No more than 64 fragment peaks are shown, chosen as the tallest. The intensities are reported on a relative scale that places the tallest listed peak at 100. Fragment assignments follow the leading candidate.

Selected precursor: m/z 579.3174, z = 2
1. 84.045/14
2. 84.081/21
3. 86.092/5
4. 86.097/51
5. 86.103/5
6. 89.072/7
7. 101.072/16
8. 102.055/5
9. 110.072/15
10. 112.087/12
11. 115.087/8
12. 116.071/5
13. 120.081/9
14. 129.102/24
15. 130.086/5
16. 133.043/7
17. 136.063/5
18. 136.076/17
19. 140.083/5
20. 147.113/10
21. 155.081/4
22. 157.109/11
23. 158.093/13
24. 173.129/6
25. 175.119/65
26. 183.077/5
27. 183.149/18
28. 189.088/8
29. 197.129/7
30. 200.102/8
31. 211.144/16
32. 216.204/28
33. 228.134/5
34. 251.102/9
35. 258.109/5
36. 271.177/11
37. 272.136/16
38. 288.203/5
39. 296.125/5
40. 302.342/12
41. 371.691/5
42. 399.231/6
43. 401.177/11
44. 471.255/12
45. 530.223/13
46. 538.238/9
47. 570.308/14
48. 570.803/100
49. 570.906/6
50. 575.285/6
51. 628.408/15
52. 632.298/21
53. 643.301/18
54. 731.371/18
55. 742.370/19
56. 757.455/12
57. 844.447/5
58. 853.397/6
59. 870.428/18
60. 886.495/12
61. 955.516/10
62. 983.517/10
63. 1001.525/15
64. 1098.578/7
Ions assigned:
- 570.803: parent-NH3(2+)
- 175.119: y1
- 86.097: immonium L/I
- 742.370: b6
- 643.301: b5
- 870.428: b7
- 101.072: immonium Q
- 272.136: b2
- 1001.525: y8
- 628.408: y5
- 570.308: parent-H2O(2+)
- 84.045: immonium E-H2O
- 158.093: y1-NH3
- 530.223: b4
- 112.087: immonium R-NH3
- 886.495: y7
- 757.455: y6
- 157.109: y1-H2O
- 271.177: y2-NH3
- 401.177: b3
- 955.516: a8
- 983.517: b8
- 399.231: y3-NH3
- 853.397: b7-NH3
- 228.134: int. VQ
- 288.203: y2
- 102.055: immonium E
- 371.691: b6(2+)
Leading candidate: RDEEIVQLR
Confidence in the match: 0.99
Chemical formula: C48H84N16O17
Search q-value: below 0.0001
Source protein: Chromosome segregation protein SMC/ coiled-coil protein (QR46_4594, A0A132NMY2)
Taxon: Giardia duodenalis

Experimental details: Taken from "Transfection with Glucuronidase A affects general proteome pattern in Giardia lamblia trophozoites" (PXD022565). This one is from Giardia duodenalis assemblage B. Protease used: trypsin. Setup: Q Exactive HF, HCD.